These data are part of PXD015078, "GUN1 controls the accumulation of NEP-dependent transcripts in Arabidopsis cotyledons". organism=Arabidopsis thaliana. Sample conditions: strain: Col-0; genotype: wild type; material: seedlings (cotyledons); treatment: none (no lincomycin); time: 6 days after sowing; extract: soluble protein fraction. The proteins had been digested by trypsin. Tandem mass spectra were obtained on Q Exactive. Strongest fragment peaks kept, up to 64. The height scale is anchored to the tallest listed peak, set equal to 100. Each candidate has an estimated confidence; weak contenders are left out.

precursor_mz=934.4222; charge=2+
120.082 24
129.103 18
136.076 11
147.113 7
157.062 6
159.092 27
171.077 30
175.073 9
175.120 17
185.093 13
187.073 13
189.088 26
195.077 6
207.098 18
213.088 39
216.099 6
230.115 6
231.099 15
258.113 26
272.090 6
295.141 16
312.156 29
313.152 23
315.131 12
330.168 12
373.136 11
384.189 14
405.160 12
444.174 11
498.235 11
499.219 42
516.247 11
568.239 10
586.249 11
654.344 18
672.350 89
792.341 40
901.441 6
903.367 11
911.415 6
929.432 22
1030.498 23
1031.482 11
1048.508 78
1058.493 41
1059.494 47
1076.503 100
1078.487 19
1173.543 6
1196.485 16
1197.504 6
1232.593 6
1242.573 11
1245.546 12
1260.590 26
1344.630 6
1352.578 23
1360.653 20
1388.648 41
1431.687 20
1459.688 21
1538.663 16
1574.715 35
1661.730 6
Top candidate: ETVWRPC[Carbamidomethyl]FPSQADSST - very high, 99%
Modified residues: carbamidomethylation on C7 | Elemental formula: C80H118N22O28S | Monoisotopic mass: 1866.8207 Da | Mass error: +4.9 ppm | Intensity explained: 80% | Bond coverage: 12 of 15 | Order taken from the database: E1-T2, P6-C7, S15-T16
Explained peaks:
120.082 24 imm F
129.103 18 n/a
136.076 11 n/a
147.113 7 n/a
157.062 6 internal-SS-H2O
159.092 27 imm W
171.077 30 n/a
175.073 9 internal-SS
175.120 17 n/a
185.093 13 internal-PS
187.073 13 internal-AD
189.088 26 y2-H2O
195.077 6 n/a
207.098 18 y2
213.088 39 b2-H2O
216.099 6 internal-SQ
230.115 6 n/a
231.099 15 b2
258.113 26 n/a
272.090 6 n/a
295.141 16 internal-PSQ-H2O
312.156 29 b3-H2O
313.152 23 internal-PSQ
315.131 12 internal-QAD
330.168 12 b3
373.136 11 n/a
384.189 14 internal-PSQA
405.160 12 internal-PC[Carbamidomethyl]F
444.174 11 n/a
498.235 11 b4-H2O
499.219 42 internal-PSQAD
516.247 11 b4
568.239 10 n/a
586.249 11 internal-PSQADS
654.344 18 b5-H2O
672.350 89 b5
792.341 40 y8
901.441 6 a7
903.367 11 n/a
911.415 6 b7-H2O
929.432 22 b7
1030.498 23 n/a
1031.482 11 n/a
1048.508 78 a8
1058.493 41 b8-H2O
1059.494 47 b8-H2O M+1
1076.503 100 b8
1078.487 19 n/a
1173.543 6 b9
1196.485 16 y11
1197.504 6 n/a
1232.593 6 a10
1242.573 11 b10-H2O
1245.546 12 n/a
1260.590 26 b10
1344.630 6 n/a
1352.578 23 n/a
1360.653 20 a11
1388.648 41 b11
1431.687 20 a12
1459.688 21 b12
1538.663 16 y13
1574.715 35 b13
1661.730 6 b14